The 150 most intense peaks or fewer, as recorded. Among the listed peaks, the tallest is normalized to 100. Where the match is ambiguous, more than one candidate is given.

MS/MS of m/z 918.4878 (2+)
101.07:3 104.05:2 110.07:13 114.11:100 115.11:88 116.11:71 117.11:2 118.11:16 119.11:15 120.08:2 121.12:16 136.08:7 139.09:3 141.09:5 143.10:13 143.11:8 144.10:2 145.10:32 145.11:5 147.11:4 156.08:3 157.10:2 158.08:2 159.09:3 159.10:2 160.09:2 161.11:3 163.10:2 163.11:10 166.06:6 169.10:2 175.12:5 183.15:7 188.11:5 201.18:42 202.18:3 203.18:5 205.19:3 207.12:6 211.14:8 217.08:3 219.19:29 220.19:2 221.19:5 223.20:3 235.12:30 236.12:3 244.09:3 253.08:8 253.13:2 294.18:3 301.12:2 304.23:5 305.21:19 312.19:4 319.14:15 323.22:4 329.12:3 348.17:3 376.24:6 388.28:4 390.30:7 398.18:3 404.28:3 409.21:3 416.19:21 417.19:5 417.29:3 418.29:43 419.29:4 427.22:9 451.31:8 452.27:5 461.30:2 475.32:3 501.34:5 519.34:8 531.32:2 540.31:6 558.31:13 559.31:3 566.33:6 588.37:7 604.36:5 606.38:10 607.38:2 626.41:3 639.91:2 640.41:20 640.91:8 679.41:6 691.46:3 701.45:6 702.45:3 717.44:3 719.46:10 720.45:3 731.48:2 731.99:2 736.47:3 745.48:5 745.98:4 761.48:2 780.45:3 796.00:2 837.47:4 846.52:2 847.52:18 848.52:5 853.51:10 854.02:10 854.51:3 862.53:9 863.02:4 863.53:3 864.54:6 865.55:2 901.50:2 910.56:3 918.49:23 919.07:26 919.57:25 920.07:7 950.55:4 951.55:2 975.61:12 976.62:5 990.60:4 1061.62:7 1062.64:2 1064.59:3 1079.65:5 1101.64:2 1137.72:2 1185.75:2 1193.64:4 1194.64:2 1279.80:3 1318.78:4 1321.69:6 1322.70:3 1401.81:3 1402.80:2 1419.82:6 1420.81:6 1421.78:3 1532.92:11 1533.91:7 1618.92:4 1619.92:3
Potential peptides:
1. [iTRAQ8plex]-FNLTGLNEQVPHY [90%]
Mods: an iTRAQ 8-plex tag on the N-terminus
Chemical formula: C77[13C]7H126N21[15N]O24
Matched intensity: 36%
Cleavages seen: 11 of 12
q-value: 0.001
Observed mass: 1834.961 Da
Residues whose order the peaks leave open: H12-Y13
Peak assignments: 101.07 (imm Q), 110.07 (imm H), 114.11 (reporter ion), 115.11 (reporter ion), 116.11 (reporter ion), 117.11 (reporter ion), 118.11 (reporter ion), 119.11 (reporter ion), 121.12 (reporter ion), 136.08 (imm Y), 301.12 (y2-18), 305.21 (tag ion), 319.14 (y2), 398.18 (y3-18), 416.19 (y3), 417.19 (y3+i), 452.27 (b1), 566.33 (b2), 679.41 (b3), 780.45 (b4), 837.47 (b5), 950.55 (b6), 951.55 (b6+i), 1064.59 (b7), 1193.64 (b8), 1194.64 (b8+i), 1321.69 (b9), 1322.70 (b9+i)

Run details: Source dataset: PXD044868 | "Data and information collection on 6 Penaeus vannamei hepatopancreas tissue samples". The sample originates from Penaeus vannamei. Conditions of this sample: material: hepatopancreas; treatment: white spot syndrome virus infection; time: 12 h post infection. Digestion enzyme: trypsin. Instrument = Q Exactive HF.